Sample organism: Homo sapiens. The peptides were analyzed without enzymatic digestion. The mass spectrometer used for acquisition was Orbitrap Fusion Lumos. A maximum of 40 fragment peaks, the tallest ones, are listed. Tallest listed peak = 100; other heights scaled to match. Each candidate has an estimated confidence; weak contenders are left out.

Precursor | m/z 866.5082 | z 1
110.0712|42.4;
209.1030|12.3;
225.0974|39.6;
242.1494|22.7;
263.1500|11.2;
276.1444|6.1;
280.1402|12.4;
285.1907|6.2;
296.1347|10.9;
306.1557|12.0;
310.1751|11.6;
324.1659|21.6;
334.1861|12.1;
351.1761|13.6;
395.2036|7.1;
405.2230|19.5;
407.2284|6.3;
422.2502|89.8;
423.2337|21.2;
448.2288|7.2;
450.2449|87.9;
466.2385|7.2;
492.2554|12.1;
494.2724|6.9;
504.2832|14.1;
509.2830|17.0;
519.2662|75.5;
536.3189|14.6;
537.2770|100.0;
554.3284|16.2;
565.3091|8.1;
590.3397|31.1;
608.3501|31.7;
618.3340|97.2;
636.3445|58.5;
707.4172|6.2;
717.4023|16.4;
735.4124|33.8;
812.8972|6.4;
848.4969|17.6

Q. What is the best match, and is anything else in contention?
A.
#1 VAAAHSVVL [95%]

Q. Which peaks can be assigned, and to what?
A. 537.2770 (b(6)), 618.3340 (b(7)-H2O), 422.2502 (a(5)), 450.2449 (b(5)), 519.2662 (b(6)-H2O), 636.3445 (b(7)), 110.0712 (Imm-H), 225.0974 (int(HS)), 735.4124 (b(8)), 608.3501 (a(7)), 242.1494 (b(3)), 324.1659 (int(HSV)), 423.2337 (int(HSVV)), 848.4969 (prec-H2O), 509.2830 (a(6)), 717.4023 (b(8)-H2O), 554.3284 (y(5)), 536.3189 (y(5)-H2O), 351.1761 (int(AAAH)), 280.1402 (int(AAH)), 209.1030 (int(AH)), 306.1557 (int(HSV-H2O)), 296.1347 (int(AHS)), 395.2036 (int(AHSV)), 707.4172 (a(8))

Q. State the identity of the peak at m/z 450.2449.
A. For m/z 450.2449, the assignment is b(5): the first 5 residues (VAAAH), charge 1+.